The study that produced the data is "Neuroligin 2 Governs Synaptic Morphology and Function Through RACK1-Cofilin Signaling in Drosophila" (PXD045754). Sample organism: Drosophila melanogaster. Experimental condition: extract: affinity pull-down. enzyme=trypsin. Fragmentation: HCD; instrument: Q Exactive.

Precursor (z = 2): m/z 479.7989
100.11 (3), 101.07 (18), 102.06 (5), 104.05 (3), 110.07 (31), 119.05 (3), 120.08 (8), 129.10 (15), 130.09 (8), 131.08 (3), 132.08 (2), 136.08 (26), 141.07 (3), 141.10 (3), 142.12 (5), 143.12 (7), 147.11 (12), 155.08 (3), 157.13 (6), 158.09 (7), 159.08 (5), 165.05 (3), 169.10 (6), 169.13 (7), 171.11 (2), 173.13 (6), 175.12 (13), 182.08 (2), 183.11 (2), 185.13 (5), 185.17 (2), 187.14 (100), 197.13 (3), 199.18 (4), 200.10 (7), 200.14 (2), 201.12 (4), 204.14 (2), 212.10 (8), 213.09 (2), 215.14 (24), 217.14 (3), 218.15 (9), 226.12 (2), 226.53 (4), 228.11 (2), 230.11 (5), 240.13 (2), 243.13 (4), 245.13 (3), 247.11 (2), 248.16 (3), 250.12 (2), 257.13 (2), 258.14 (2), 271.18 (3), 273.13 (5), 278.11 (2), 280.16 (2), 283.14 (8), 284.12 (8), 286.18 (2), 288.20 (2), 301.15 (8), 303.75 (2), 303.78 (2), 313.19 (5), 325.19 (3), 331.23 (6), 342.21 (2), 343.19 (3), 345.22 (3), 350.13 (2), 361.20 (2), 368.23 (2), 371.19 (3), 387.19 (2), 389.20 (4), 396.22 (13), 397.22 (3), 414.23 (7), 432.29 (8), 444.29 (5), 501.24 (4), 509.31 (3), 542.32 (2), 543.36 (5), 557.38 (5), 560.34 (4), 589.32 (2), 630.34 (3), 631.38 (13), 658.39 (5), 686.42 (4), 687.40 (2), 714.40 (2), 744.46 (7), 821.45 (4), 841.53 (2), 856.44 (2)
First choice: TLIAQTIAK, probability 0.99
Mods: none
Calculated mass: 957.5859 Da
Precursor mass error: -2.7 ppm
Intensity explained: 41%
Cleavages seen: 7 of 8
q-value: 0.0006
Source protein: Caseinolytic protease chaperone subunit, isoform C (ClpX, A0A0B4LID7)
Precursor neutral mass: 957.583 Da
Residues whose order the peaks leave open: T1-L2
Matched peaks: 101.07 = immonium Q, 129.10 = y1-H2O, 130.09 = y1-NH3, 147.11 = y1, 187.14 = a2, 197.13 = b2-H2O, 200.14 = y2-H2O, 201.12 = y2-NH3, 215.14 = b2, 218.15 = y2, 286.18 = internal TIA, 313.19 = internal IAQ, 331.23 = y3, 414.23 = internal IAQT, 432.29 = y4, 509.31 = b5-H2O, 560.34 = y5, 631.38 = y6, 744.46 = y7